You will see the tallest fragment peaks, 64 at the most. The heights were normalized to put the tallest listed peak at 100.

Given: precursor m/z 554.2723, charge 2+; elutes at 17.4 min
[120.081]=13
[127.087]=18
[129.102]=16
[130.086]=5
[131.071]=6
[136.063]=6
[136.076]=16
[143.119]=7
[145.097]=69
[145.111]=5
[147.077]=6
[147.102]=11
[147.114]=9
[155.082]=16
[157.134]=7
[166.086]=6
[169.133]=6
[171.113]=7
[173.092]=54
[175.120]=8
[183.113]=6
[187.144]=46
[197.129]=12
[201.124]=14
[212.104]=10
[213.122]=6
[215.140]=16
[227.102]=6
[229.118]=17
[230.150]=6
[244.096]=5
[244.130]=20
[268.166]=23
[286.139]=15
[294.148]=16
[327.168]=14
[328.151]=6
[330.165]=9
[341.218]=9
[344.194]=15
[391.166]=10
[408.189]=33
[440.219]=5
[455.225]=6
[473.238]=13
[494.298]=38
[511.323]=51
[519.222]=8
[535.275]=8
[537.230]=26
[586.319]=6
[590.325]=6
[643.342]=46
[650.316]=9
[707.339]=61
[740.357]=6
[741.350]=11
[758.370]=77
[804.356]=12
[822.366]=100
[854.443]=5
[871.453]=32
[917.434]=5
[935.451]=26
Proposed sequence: ATIDGLENM[Oxidation]K
Estimated confidence: firm
Alternatives: none found
Mods: oxidation on M9; Elemental formula: C45H78N12O18S; Monoisotopic mass: 1106.5278 Da; Mass error: +2.0 ppm; Explained intensity: 73%; Backbone bonds with an ion: 8 of 9; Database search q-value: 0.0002
Peak annotations: y1-H2O (129.10), y1-NH3 (130.09), int GL-CO (143.12), a2 (145.10), y1 (147.11), b2-H2O (155.08), int GL (171.11), b2 (173.09), int TI-CO (187.14), int TI-H2O (197.13), int ID-CO (201.12), int TI (215.14), int ID (229.12), y2-CH4SO (230.15), b3-H2O (268.17), int IDG (286.14), y2 (294.15), int TID (330.17), y3-CH4SO (344.19), y3-NH3 (391.17), y3 (408.19), b5-H2O (440.22), y4-CH4SO (473.24), y4-H2O (519.22), y4 (537.23), y5-CH4SO (586.32), y6-CH4SO (643.34), y5 (650.32), y6 (707.34), y7-CH4SO (758.37), y7-H2O (804.36), y7 (822.37), y8-CH4SO (871.45), y8-H2O (917.43), y8 (935.45)

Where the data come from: Protease for the digest: trypsin. Instrument and fragmentation method: Orbitrap Exploris 240, HCD.